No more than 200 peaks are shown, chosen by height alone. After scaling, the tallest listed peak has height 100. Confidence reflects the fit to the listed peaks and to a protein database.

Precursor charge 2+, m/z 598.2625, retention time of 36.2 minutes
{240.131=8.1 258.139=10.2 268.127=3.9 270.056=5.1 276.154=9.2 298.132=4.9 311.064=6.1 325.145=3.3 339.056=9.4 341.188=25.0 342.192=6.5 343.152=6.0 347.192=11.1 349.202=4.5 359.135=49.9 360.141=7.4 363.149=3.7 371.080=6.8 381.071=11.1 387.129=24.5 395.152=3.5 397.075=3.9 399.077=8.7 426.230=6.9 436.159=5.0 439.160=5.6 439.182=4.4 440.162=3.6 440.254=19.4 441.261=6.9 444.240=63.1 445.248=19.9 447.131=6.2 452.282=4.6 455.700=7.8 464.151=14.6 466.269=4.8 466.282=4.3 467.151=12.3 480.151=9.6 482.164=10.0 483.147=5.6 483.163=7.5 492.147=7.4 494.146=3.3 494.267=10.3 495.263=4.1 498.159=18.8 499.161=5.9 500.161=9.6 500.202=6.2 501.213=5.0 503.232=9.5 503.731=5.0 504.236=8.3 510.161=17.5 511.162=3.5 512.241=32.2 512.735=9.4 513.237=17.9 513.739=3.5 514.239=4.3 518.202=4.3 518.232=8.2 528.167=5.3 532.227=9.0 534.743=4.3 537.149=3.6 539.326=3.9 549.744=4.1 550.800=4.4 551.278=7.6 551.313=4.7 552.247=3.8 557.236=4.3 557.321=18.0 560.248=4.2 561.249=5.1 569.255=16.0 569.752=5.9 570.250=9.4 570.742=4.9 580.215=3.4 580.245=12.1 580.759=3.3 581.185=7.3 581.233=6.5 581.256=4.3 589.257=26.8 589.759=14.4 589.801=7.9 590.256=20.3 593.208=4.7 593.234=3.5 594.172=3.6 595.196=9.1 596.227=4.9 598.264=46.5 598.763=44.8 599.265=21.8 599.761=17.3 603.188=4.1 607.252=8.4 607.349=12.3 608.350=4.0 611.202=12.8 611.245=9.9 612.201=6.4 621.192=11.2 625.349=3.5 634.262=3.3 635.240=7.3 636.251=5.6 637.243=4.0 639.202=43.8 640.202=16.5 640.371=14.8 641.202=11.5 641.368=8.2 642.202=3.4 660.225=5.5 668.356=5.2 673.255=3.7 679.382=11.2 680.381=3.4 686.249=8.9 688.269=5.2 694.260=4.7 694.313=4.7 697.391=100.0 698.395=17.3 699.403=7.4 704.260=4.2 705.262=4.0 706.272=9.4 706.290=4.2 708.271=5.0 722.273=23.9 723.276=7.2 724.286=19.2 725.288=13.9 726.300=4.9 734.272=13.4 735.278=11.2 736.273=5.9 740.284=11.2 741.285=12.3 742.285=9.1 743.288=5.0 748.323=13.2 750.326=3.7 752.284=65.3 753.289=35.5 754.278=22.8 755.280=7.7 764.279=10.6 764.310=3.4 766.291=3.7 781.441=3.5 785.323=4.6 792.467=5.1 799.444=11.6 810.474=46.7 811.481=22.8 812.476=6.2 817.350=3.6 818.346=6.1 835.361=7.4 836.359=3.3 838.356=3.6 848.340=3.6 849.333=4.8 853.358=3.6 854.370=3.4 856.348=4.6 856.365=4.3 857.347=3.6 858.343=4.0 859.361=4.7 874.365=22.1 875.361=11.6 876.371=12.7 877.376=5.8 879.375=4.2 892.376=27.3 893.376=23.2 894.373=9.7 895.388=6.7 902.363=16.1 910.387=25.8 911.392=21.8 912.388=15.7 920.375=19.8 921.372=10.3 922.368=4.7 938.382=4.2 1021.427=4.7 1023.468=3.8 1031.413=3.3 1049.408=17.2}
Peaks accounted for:
347.192 y3 +EAK
444.240 y4 +P
557.321 y5 +L
639.202 b5
752.284 b6 +L
849.333 b7 +P
1049.408 b9 +EA
426.230 y4-H2O
621.192 b5-H2O
734.272 b6-H2O
1031.413 b9-H2O
611.202 a5
724.286 a6
589.257 prec-H2O++
598.264 prec++
589.759 prec-H2O++ M+1
590.256 prec-H2O++ M+2
598.763 prec++ M+1
599.265 prec++ M+2
599.761 prec++ M+3
612.201 a5 M+1
640.202 b5 M+1
641.202 b5 M+2
642.202 b5 M+3
725.288 a6 M+1
735.278 b6-H2O M+1
753.289 b6 M+1
Call: SDEC(+57.02)FLPEAK, 0.95
Elemental formula: C51H78N12O19S; Calculated mass: 1194.5227 Da; Precursor error: -10.2 ppm; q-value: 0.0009; Measured neutral mass: 1194.510 Da; Specificity: one end was not made by the enzyme; Order taken from the database: S1-F5, E8-A9

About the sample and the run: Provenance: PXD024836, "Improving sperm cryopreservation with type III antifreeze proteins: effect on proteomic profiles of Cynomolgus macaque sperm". The study asks how antifreeze protein III (AFP III) protects cynomolgus macaque sperm during cryopreservation. Sperm proteomes of three groups were compared: fresh sperm, sperm frozen-thawed without AFP III, and sperm frozen-thawed with 0.1 µg/ml AFP III. Washed sperm were sonicated in lysis buffer, and protein was quantified by BCA and digested with trypsin. Peptides were separated on a 25 cm C18 column with a nanoElute UHPLC and analysed label-free on a timsTOF Pro in PASEF mode. Experimental condition: organism: Macaca fascicularis; material: sperm. Peptides were produced with trypsin as the protease. The spectra were recorded on timsTOF Pro.